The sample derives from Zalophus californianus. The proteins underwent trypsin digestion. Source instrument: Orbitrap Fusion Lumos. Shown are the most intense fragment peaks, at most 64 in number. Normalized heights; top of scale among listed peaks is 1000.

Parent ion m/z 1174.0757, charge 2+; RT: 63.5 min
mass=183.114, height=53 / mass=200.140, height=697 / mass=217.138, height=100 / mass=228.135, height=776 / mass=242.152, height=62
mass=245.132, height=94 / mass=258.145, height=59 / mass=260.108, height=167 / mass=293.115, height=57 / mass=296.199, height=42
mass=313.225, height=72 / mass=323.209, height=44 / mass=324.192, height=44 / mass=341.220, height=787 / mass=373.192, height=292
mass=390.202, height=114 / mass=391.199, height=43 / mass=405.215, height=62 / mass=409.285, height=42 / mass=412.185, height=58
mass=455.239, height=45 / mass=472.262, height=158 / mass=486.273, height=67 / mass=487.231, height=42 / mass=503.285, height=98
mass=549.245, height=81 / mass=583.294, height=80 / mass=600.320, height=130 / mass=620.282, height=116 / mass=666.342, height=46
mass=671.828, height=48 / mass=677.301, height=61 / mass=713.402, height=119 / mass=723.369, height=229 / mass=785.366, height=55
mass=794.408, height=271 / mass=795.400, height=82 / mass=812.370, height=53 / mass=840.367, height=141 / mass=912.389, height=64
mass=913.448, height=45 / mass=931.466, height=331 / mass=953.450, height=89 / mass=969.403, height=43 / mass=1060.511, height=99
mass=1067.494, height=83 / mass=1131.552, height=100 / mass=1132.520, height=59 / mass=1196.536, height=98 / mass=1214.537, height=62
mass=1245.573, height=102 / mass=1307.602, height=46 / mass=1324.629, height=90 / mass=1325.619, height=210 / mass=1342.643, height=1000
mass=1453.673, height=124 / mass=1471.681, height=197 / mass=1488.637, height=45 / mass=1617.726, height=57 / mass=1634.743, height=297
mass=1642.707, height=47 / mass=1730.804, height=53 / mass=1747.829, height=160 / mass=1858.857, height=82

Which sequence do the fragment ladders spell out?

Precursor at m/z 1174.0757 and 2+, hence neutral mass 2346.137 Da.

For the y series, read from the C-terminus and start from water plus a proton (19.018):
y ion 390.202: +371.184 = residues left unassigned
y ion 503.285: +113.083 = L/I
y ion 666.342: +163.057 = Y
y ion 723.369: +57.027 = G
y ion 794.408: +71.039 = A
y ion 931.466: +137.058 = H
y ion 1060.511: +129.045 = E
y ion 1131.552: +71.041 = A
y ion 1342.643: +211.091 = possibly N + P (order not shown)
y ion 1471.681: +129.038 = E
y ion 1634.743: +163.062 = Y
y ion 1747.829: +113.086 = L/I
Last y ion to whole peptide (MH+): 599.32 = residues left unassigned

b series | from N-terminus | start H+ (1.007):
b2 228.135: +227.128 = possibly A + R, or L/I + N, or Q + V (order not shown)
b3 341.220: +113.085 = L/I
b4 472.262: +131.042 = M
b5 600.320: +128.058 = Q
b6 713.402: +113.082 = L/I

Together the steps give <gap 227.128>LMQLYE<gap 211.091>AEHAGYL<gap 371.184>, with each open stretch written as its mass. L = Leu or Ile.

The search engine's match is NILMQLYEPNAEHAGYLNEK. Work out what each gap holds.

Gap 227.128 -> NI (227.127)
Gap 211.091 -> PN (211.096)
Gap 371.184 -> NEK (371.180)
The peptide's calculated mass is 2346.131 Da.

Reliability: 99%
Matched peaks: a2 = 200.140, int LM-CO = 217.138, b2 = 228.135, int QL = 242.152, int LM = 245.132, y2-H2O = 258.145, int MQ = 260.108, int YE = 293.115, a3 = 313.225, b3-H2O = 323.209, b3-NH3 = 324.192, b3 = 341.220, int LMQ = 373.192, y3 = 390.202, int YLN = 391.199, int QLY = 405.215, int EPNA = 412.185, b4-NH3 = 455.239, b4 = 472.262, int ILMQ = 486.273, y4 = 503.285, int PNAEH = 549.245, b5-NH3 = 583.294, b5 = 600.320, int PNAEHA = 620.282, y5 = 666.342, y12(2+) = 671.828, b6 = 713.402, y6 = 723.369, y7 = 794.408, y8-H2O = 913.448, y8 = 931.466, y9 = 1060.511, y10 = 1131.552, y12-H2O = 1324.629, y12-NH3 = 1325.619, y12 = 1342.643, y13-H2O = 1453.673, y13 = 1471.681, y14-NH3 = 1617.726, y14 = 1634.743, y15-NH3 = 1730.804, y15 = 1747.829, y16-NH3 = 1858.857